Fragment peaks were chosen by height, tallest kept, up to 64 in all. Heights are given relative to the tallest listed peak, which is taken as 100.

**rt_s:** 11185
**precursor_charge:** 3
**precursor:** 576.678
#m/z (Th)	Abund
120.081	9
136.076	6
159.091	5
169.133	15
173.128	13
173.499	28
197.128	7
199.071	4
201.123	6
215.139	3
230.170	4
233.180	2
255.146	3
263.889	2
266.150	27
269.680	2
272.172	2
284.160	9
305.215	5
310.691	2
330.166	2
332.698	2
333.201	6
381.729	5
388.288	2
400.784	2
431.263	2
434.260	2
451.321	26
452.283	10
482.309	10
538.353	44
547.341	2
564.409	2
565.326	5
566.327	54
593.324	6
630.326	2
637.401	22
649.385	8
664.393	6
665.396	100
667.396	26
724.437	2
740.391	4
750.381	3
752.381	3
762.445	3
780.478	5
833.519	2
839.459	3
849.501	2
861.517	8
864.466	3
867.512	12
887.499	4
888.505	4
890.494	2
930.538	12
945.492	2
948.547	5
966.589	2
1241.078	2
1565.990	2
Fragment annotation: 451.321 is y1; 538.353 is y2; 269.680 is y2 2+; 667.396 is y3; 780.478 is y4; 867.512 is y5; 434.260 is y5 2+; 966.589 is y6; 452.283 is b1; 566.327 is b2; 665.396 is b3; 762.445 is b4; 861.517 is b5; 948.547 is b6; 649.385 is y3-H2O; 849.501 is y5-H2O; 930.538 is b6-H2O; 637.401 is a3; 833.519 is a5; 169.133 is int VP-CO; 173.128 is int SL-CO; 197.128 is int VP; 201.123 is int SL; 266.150 is int PVS-H2O; 284.160 is int PVS; 330.166 is int SLE; 120.081 is immonium F; 305.215 is whole tag
Top candidate: (tmtpro)-FNVPVSLESK(tmtpro) (secure)
Modified residues: a TMTpro tag on the N-terminus and a TMTpro tag on K10
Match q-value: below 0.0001
Protein match: SAP domain-containing ribonucleoprotein (Sarnp, Q9D1J3)
Residues: 110-119
Organism: Mus musculus
Observed mass: 1727.012 Da
Stretches of unproven order: none

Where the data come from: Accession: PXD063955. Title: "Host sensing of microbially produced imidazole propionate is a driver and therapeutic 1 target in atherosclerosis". Derived from Mus musculus. The enzyme used for digestion was trypsin. How were the spectra acquired? On Orbitrap Fusion, using HCD.